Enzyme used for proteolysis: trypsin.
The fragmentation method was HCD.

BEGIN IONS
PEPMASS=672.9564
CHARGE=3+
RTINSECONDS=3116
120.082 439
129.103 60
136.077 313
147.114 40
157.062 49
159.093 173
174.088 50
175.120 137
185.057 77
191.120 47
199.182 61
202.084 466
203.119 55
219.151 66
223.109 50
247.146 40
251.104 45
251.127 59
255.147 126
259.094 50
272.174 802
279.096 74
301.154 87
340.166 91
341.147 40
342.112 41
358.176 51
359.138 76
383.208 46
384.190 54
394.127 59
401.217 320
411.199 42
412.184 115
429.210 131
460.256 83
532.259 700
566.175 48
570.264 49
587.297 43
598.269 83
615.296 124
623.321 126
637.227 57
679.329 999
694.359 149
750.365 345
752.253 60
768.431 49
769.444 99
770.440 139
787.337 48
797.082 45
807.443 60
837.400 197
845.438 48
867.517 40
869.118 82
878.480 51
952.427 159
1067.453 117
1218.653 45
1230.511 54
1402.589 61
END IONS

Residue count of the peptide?
It contains 18 residues.

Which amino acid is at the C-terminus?
Arginine, written R.

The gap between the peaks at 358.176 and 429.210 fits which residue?
It works out to 71.034, which fits alanine (A) (residue mass 71.037).

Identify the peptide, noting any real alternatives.
SNVGAWGDYDDSAFMEPR
Match probability: 99%

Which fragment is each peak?
y5+ (679.33) | y2+ (272.17) | y4+ (532.26) | b2+ (202.08) | F immonium (120.08) | y6+ (750.37) | y3+ (401.22) | Y immonium (136.08) | y7+ (837.40) | W immonium (159.09) | y8+ (952.43) | y1+ (175.12) | b5+ (429.21) | y2-NH3+ (255.15) | b6+ (615.30) | y9+ (1067.45) | b5-NH3+ (412.18) | y5++ (340.17) | b3+ (301.15) | b6-NH3+ (598.27) | b2-NH3+ (185.06) | int. WGD (359.14) | int. DYD (394.13) | y10+ (1230.51) | y3-NH3+ (384.19) | b4+ (358.18) | a2+ (174.09) | b8+ (787.34) | y3-H2O+ (383.21) | a6+ (587.30) | b5-H2O+ (411.20) | b4-NH3+ (341.15)

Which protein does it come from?
POTE ankyrin domain family member C (POTEC, B2RU33), residues 115 to 132.